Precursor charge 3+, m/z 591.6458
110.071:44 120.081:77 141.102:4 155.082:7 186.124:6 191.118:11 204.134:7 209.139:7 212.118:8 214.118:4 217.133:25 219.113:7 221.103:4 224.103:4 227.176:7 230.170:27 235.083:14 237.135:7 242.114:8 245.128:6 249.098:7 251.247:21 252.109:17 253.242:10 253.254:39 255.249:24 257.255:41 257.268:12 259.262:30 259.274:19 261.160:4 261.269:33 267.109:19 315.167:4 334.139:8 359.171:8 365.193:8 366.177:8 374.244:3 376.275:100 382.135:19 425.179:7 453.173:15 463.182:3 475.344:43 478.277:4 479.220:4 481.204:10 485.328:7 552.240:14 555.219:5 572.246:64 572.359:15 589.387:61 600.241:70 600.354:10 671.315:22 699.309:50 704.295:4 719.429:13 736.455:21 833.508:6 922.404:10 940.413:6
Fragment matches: 376.275 y1, 475.344 y2, 589.387 y3, 736.455 y4, 833.508 y5, 219.113 b2, 334.139 b3, 463.182 b4, 600.241 b5, 699.309 b6, 940.413 b9, 572.359 y3-NH3, 719.429 y4-NH3, 922.404 b9-H2O, 191.118 a2, 572.246 a5, 671.315 a6, 155.082 int(PG), 186.124 int(NV-CO), 209.139 int(HV-CO), 214.118 int(NV), 217.133 int(PF-CO), 224.103 int(PGS-H2O), 237.135 int(HV), 242.114 int(PGS), 245.128 int(PF), 249.098 int(EH-H2O), 267.109 int(EH), 359.171 int(PFN), 366.177 int(EHV), 382.135 int(DEH), 453.173 int(ADEH), 481.204 int(DEHV), 110.071 Imm-H, 120.081 Imm-F, 230.170 whole tag
Best candidate: FADEHVPGSPFNVK[TMT6plex]
Match confidence: 99%
Intensity explained: 69% | Bond coverage: 10 of 13 | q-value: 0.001 | From protein: Calponin-homology (CH) domain-containing protein (MGAL_10B092334B, A0A8B6CEG0) | Residues: 2231-2244

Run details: The sample was sourced from Mytilus galloprovincialis. Conditions of this sample: run type: fraction series; material: hemocytes; tmt mix: 5 control and 5 Vibrio splendidus infected pools; fraction: high pH fraction 4. The protein sample was treated with trypsin for digestion. Spectra were acquired on LTQ Orbitrap Elite.